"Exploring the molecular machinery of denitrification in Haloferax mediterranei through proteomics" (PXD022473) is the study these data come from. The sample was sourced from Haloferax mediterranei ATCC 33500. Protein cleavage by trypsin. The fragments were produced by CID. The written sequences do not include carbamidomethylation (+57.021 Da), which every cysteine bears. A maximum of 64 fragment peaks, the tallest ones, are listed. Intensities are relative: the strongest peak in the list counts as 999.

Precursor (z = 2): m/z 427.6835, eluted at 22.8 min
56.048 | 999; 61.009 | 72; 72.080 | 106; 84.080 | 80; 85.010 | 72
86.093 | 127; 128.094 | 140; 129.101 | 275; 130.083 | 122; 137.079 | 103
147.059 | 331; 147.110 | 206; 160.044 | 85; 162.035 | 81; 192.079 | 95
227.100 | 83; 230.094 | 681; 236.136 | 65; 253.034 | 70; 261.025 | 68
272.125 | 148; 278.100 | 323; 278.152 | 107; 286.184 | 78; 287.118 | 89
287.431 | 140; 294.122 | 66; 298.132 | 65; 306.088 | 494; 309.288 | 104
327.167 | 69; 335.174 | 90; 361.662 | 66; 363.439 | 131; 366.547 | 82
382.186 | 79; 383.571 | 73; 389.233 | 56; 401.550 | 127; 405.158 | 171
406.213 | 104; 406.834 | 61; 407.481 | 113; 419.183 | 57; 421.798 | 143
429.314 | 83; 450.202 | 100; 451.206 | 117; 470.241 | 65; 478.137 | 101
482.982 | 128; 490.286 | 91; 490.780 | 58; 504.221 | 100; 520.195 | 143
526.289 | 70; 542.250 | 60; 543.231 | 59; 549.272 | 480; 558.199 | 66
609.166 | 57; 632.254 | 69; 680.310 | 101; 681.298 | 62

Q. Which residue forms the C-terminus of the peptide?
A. Lysine [K].

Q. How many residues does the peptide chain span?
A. Residues: 7.

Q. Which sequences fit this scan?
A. (carb)-MMVDGMK 0.85

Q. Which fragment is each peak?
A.
- 72.08: imm. V
- 84.08: imm. K-NH3
- 129.10: y1-H2O
- 147.06: a1
- 147.11: y1
- 272.13: internal-VDG
- 278.10: a2
- 278.15: y2
- 306.09: b2
- 335.17: y3
- 405.16: b3
- 450.20: y4
- 520.20: b4
- 549.27: y5
- 680.31: y6

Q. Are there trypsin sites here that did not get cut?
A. None were missed.

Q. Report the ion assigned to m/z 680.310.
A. The m/z 680.310 peak is y6, meaning the last 6 residues (MVDGMK), charge 1+.

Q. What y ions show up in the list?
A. y1, y2, y3, y4, y5 and y6.

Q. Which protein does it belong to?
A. PHA granule-associated protein PhaP (phaP, I3R9Z2), residues 39 to 45.